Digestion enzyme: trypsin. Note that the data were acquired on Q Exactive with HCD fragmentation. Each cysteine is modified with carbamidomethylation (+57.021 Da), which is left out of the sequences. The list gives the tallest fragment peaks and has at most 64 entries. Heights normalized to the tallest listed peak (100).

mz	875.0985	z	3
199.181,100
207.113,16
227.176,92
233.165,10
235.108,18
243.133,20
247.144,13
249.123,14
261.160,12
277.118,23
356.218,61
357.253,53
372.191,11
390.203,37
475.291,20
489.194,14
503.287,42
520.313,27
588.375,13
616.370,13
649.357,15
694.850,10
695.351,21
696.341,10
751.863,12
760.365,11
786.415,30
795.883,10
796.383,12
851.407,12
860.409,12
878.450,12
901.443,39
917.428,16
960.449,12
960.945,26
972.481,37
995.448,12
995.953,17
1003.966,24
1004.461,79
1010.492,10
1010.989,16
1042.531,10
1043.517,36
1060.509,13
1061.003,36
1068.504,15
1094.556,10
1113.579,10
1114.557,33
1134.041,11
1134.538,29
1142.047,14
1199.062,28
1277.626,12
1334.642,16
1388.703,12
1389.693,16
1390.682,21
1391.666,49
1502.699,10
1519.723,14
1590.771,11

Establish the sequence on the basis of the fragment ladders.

The precursor appears at m/z 875.0985 with charge 3+; its neutral mass is 2622.274 Da.

With water plus a proton (19.018) as the starting point, the y ladder from the C-terminus reads:
y 357.253: +338.235 = a stretch of undetermined residues
y 520.313: +163.060 = Y
y 649.357: +129.044 = E
y 786.415: +137.058 = H
y 901.443: +115.028 = possibly D
y 972.481: +71.038 = A
y 1043.517: +71.036 = A
y 1114.557: +71.040 = A
y 1277.626: +163.069 = Y
y 1334.642: +57.016 = G
y 1391.666: +57.024 = G
y 1519.723: +128.057 = Q
y 1590.771: +71.048 = A
Remaining mass between the last y ion and MH+: 1032.51 = a stretch of undetermined residues

We read the b series from the N-terminus, starting from a proton (1.007):
b2 227.176: +226.169 = possibly L/I + L/I
b3 356.218: +129.042 = E
b4 503.287: +147.069 = F
b5 616.370: +113.083 = L/I

Across the two ladders, b 616.370 to the complement of y 1590.771: 417.15 = a stretch of undetermined residues

Combined: [gap 226.169]EFL[gap 417.15]AQGGYAAA[gap 115.028]HEY[gap 338.235]. These steps give only the mass of each gap. L stands for leucine or isoleucine, which have the same mass.

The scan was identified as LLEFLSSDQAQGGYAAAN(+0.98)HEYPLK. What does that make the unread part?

226.169: LL, 226.168 by calculation
417.15: SSDQ, 417.150 by calculation
115.028: N(+0.98), 115.027 by calculation
338.235: PLK, 338.232 by calculation
The peptide's calculated mass is 2622.260 Da.

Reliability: firm
Fragment matches: 199.181 a2; 207.113 internal YA-CO; 227.176 b2; 233.165 internal FL-CO; 235.108 internal YA; 243.133 internal LE; 249.123 internal EF-CO; 261.160 internal FL; 277.118 internal EF; 356.218 b3; 357.253 y3; 372.191 internal LEF-H2O; 390.203 internal LEF; 475.291 a4; 503.287 b4; 520.313 y4; 588.375 a5; 616.370 b5; 649.357 y5; 696.341 y13^2; 760.365 y14^2; 786.415 y6; 795.883 y15^2; 796.383 y15^2 13C; 851.407 y16-NH3^2; 901.443 y7; 917.428 y17^2; 960.945 y18^2; 972.481 y8; 995.448 y19-H2O^2; 995.953 y19-NH3^2; 1004.461 y19^2; 1043.517 y9; 1061.003 y20^2; 1114.557 y10; 1134.538 y21^2; 1199.062 y22^2; 1277.626 y11; 1334.642 y12; 1391.666 y13; 1502.699 y14-NH3; 1519.723 y14; 1590.771 y15